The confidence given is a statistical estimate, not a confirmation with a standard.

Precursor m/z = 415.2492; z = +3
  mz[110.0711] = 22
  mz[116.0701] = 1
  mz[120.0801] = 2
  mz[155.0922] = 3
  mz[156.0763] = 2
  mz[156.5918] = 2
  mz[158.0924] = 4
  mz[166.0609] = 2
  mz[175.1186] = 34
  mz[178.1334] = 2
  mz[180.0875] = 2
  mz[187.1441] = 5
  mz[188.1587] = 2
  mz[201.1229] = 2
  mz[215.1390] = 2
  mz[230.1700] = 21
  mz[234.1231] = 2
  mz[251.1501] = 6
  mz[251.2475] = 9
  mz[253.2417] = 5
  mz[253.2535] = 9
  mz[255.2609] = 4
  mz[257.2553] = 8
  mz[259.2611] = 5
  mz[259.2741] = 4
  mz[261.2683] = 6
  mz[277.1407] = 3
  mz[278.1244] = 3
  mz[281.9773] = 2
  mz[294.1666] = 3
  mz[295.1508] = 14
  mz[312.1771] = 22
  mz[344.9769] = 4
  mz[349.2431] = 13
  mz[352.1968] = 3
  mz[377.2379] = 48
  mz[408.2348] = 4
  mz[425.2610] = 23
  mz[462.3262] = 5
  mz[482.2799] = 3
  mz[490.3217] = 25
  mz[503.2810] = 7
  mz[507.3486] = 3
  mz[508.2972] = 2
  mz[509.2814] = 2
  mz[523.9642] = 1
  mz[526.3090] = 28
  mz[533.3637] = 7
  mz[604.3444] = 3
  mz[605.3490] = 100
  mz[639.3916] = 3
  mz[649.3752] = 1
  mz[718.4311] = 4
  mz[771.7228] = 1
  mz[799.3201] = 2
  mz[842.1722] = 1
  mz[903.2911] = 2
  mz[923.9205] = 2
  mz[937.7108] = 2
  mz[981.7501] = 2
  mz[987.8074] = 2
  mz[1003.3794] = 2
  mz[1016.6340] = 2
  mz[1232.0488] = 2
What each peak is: y1 = 175.1186; y2 = 312.1771; y2^2 = 156.5918; y3 = 425.2610; y4 = 526.3090; y5 = 639.3916; b1 = 377.2379; b2 = 490.3217; b3 = 605.3490; b4 = 718.4311; y1-17 = 158.0924; y2-18 = 294.1666; y2-17 = 295.1508; y3-17 = 408.2348; y4-18 = 508.2972; y4-17 = 509.2814; a1 = 349.2431; a2 = 462.3262; internal IT-28 = 187.1441; internal IT = 215.1390; internal LH = 251.1501; internal TLH = 352.1968; immonium H = 110.0711; immonium F = 120.0801; whole tag = 230.1700
Best hit: (tmt)-FLDITLHR (99%)
Modifications: a TMT 6/10/11-plex tag on the N-terminus | Calculated mass: 1242.7287 Da | Mass error: -2.4 ppm | Matched intensity: 76% | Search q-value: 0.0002 | Residues the ladder does not order: none

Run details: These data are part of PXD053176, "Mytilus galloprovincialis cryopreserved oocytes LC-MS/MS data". Taxonomy: Mytilus galloprovincialis. Proteins were digested with trypsin. Instrument for these spectra: LTQ Orbitrap Elite.